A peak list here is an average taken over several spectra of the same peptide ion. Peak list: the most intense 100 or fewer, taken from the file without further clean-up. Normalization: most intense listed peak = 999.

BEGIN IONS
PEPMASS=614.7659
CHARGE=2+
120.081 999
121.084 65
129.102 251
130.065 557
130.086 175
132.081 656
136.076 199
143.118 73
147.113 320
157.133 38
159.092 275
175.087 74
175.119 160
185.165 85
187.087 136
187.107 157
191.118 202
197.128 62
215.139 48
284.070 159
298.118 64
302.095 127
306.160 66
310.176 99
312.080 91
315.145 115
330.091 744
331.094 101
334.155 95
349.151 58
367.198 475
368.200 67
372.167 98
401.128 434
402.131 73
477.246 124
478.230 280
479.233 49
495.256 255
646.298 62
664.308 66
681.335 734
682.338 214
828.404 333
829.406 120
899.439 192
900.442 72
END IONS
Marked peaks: y1 +K at 147.113, y2 +Y at 310.176, y3 +G at 367.198, y4 +Q at 495.256, y5 +W at 681.335, y6 +F at 828.404, y7 +A at 899.439, b2 +C(pyrocam)W at 330.091, b3 +A at 401.128, y1-H2O at 129.102, y1-NH3 at 130.086, y4-H2O at 477.246, y4-NH3 at 478.230, y5-NH3 at 664.308, b2-H2O at 312.080, a2 at 302.095, int FW-CO at 306.160, int WQ at 315.145, int FW at 334.155, int QGY at 349.151, int WQG at 372.167, Imm-F at 120.081, Imm-Y at 136.076, Imm-W at 159.092, Imm-F isotope at 121.084, b2 isotope at 331.094, y3 isotope at 368.200, b3 isotope at 402.131, y4-NH3 isotope at 479.233, y5 isotope at 682.338, y6 isotope at 829.406, y7 isotope at 900.442
Matches:
* C(pyrocam)WAFWQGYK [secure]
Modified residues: cyclised carbamidomethylation on C1
Intensity explained: 74%
Residues the ladder does not order: C1-W2

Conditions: Taxon: Escherichia coli. The fragmentation method was HCD.